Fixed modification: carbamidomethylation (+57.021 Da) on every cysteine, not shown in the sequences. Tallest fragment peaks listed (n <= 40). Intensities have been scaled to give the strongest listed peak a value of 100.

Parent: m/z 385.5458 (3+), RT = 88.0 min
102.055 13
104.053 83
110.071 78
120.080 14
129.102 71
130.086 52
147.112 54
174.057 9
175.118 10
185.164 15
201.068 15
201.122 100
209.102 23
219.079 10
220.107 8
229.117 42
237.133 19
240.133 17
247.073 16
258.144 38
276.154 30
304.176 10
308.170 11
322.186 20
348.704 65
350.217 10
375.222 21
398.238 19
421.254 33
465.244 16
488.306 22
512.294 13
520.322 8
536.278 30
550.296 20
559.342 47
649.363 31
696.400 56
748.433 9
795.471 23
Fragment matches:
  147.112 y1 +K
  276.154 y2 +E
  375.222 y3 +V
  488.306 y4 +L
  559.342 y5 +A
  696.400 y6 +H
  348.704 y6++
  795.471 y7 +V
  398.238 y7++
  512.294 y9++ +DL
  247.073 b2 +MD
  129.102 y1-H2O
  130.086 y1-NH3
  258.144 y2-H2O
  219.079 a2
  201.122 internal DL-CO
  209.102 internal HA
  229.117 internal DL
  237.133 internal VH
  308.170 internal VHA
  322.186 internal HAL
  350.217 internal LVH
  421.254 internal LVHA
  465.244 internal DLVH
  102.055 imm E
  104.053 imm M
  110.071 imm H
Proposed peptides:
- MDLVHALVEK - 99%
Chemical formula: C51H87N13O15S; Error: -0.8 ppm; Intensity explained: 83%; Observed mass: 1153.616 Da; Order not shown by the fragments: none

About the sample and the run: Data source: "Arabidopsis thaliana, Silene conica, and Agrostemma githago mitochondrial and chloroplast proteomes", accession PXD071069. Digestion was done with trypsin. Spectra from Q Exactive HF, fragmentation method HCD.